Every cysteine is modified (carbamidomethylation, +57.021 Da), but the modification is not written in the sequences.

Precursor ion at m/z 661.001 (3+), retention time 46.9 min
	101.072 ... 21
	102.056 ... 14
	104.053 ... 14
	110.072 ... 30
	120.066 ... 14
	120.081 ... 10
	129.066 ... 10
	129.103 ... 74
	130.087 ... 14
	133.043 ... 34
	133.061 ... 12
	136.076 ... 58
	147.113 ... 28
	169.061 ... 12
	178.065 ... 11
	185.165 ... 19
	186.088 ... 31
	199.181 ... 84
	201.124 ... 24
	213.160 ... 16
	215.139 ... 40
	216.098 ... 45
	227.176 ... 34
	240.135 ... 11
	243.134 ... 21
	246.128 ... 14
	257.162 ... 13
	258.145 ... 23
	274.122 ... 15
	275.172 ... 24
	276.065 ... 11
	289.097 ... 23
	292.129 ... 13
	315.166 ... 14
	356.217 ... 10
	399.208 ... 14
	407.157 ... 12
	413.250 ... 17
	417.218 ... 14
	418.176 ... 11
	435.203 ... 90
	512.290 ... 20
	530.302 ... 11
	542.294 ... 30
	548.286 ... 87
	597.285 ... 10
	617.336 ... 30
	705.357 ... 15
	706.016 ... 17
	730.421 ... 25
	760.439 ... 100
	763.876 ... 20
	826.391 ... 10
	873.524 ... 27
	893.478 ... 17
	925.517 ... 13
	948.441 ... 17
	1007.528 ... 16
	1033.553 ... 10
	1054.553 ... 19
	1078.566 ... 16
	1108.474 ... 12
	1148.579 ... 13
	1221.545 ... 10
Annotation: 101.072 -> immonium Q, 102.056 -> immonium E, 129.103 -> y1-H2O, 130.087 -> y1-NH3, 133.043 -> immonium C(cam), 136.076 -> immonium Y, 147.113 -> y1, 169.061 -> b2-NH3, 185.165 -> internal LV-CO, 186.088 -> b2, 199.181 -> internal LL-CO, 213.160 -> internal LV, 227.176 -> internal LL, 246.128 -> internal CL-CO, 257.162 -> y2-H2O, 258.145 -> y2-NH3, 274.122 -> internal CL, 275.172 -> y2, 276.065 -> internal DC, 289.097 -> internal CQ, 292.129 -> internal YQ, 407.157 -> internal YQD, 413.250 -> b4, 418.176 -> y3-NH3, 435.203 -> y3, 542.294 -> b5, 548.286 -> y4, 705.357 -> b6, 760.439 -> y6, 873.524 -> y7, 948.441 -> b8, 1033.553 -> y8, 1108.474 -> b9, 1148.579 -> y9
Call: GQKVEYQDCLVLLCQK - 99%
PTMs: only the fixed ones
Chemical formula: C85H141N23O27S2
Bond coverage: 12 of 15
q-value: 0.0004
Residues the ladder does not order: G1-Q2, K3-V4, V11-L12

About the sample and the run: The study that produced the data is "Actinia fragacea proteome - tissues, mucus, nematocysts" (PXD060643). The sample derives from Actinia fragacea. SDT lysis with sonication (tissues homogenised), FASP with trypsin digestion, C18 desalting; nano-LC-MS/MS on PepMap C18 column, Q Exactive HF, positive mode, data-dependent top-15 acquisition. Experimental condition: extract: SDT buffer protein extract, trypsin digest. The protease here was trypsin. Note that the data were acquired on Q Exactive HF with HCD fragmentation.